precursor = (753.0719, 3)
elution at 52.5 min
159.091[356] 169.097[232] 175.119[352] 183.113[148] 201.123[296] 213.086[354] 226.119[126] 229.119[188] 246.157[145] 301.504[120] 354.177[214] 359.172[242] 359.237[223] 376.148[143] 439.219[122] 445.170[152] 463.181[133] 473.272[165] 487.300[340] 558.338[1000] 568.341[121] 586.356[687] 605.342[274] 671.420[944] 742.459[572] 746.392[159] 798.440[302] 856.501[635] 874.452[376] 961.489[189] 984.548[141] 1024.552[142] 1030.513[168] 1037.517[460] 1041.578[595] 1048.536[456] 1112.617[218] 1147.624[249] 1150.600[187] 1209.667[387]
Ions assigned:
169.097 int PA
175.119 y1
213.086 int PD
226.119 int PAG
246.157 y2
354.177 int PAGQ
359.237 y3
376.148 int PDY
463.181 int PDYS
473.272 b5
487.300 y4
558.338 y5
568.341 b6-H2O
586.356 b6
605.342 y12 2+
671.420 y6
742.459 y7
798.440 b8
856.501 y8
961.489 b9
984.548 y9
1024.552 y10-NH3
1030.513 b10-H2O
1041.578 y10
1048.536 b10
1112.617 y11
1209.667 y12
Proposed peptides:
* KSSGLLPDYSPAGQNALAQLAR (0.99)
PTMs: none; Chemical formula: C98H161N29O32; Theoretical neutral mass: 2256.1862 Da; Cleavages seen: 16 of 21; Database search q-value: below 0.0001; Measured neutral mass: 2256.194 Da; Order not fixed by the main ion series: K1-L5, P7-D8

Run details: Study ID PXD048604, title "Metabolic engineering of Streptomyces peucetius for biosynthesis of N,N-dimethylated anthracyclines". The specimen is from Streptomyces peucetius subsp. caesius. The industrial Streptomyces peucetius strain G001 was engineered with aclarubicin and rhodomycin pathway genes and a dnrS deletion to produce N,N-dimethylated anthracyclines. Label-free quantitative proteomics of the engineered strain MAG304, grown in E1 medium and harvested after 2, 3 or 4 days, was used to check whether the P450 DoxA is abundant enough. Enzyme used for proteolysis: trypsin. Peptides were fragmented with HCD and the spectra were recorded on Q Exactive HF.